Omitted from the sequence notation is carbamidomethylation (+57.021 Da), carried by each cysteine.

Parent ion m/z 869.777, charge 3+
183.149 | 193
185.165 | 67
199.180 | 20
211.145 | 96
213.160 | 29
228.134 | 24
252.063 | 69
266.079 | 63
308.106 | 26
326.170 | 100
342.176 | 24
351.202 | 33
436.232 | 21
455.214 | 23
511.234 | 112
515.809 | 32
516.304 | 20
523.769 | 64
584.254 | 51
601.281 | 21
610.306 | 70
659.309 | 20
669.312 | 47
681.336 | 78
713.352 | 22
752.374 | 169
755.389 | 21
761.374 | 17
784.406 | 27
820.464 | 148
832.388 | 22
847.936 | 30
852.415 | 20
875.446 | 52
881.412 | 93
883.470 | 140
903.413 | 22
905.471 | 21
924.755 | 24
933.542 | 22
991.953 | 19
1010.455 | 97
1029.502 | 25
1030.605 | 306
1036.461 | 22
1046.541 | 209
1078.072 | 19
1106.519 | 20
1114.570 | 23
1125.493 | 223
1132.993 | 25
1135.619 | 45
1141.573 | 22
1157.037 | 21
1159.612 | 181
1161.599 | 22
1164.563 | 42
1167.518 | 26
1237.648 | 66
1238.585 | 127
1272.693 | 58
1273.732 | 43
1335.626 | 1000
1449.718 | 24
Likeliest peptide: MKNPIEAVYILPLDEEAAVCGFK
Reliability: very strong
Modified residues: only the fixed ones; Elemental formula: C118H187N27O35S2; Backbone bonds with an ion: 15 of 22; Order not shown by the fragments: M1-E6, G21-K23
Peak labels: int PI-28 at 183.149 | int PI at 211.145 | int PLD at 326.170 | y3 at 351.202 | int PLDE at 455.214 | y4 at 511.234 | b9^2+ at 523.769 | int PLDEE at 584.254 | y5 at 610.306 | y12-18^2+ at 659.309 | y6 at 681.336 | b6 at 713.352 | y7 at 752.374 | b7 at 784.406 | y8 at 881.412 | b8 at 883.470 | y9 at 1010.455 | b9-17 at 1029.502 | b9 at 1046.541 | y10 at 1125.493 | b10 at 1159.612 | y11 at 1238.585 | b11 at 1272.693 | y12 at 1335.626

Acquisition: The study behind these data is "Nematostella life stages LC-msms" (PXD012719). Derived from Nematostella vectensis. Protease for the digest: trypsin. The instrument in this experiment was Q Exactive. Note that fragments of known charge are reported as if singly charged.